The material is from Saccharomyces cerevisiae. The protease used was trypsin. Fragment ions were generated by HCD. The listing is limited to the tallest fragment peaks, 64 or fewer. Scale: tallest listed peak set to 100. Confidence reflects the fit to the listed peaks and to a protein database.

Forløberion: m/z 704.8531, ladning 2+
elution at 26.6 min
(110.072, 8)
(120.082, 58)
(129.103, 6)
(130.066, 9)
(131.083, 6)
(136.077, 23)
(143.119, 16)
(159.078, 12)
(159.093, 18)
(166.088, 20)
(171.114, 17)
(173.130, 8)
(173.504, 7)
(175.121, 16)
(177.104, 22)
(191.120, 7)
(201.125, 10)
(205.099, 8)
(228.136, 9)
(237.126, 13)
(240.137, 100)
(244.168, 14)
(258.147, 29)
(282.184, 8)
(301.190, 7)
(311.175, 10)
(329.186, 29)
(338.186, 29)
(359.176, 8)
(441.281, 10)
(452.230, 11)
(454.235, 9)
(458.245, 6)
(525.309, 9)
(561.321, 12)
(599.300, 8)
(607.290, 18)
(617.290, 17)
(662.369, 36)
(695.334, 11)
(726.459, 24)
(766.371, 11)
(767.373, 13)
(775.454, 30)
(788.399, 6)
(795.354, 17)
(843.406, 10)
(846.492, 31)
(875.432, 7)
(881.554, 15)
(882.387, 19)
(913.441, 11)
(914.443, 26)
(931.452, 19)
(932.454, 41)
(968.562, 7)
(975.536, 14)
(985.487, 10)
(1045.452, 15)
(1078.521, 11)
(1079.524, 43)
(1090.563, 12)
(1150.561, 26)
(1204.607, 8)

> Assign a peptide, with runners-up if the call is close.
1. GFNDEAITSWLR, secure, 99%

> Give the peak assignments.
imm. F 120.082, y5 662.369, y7 846.492, y6 775.454, a2 177.104, imm. W 159.093, y1 175.121, y8 975.536, y9 1090.563, y4 561.321, b2 205.099, y10 1204.607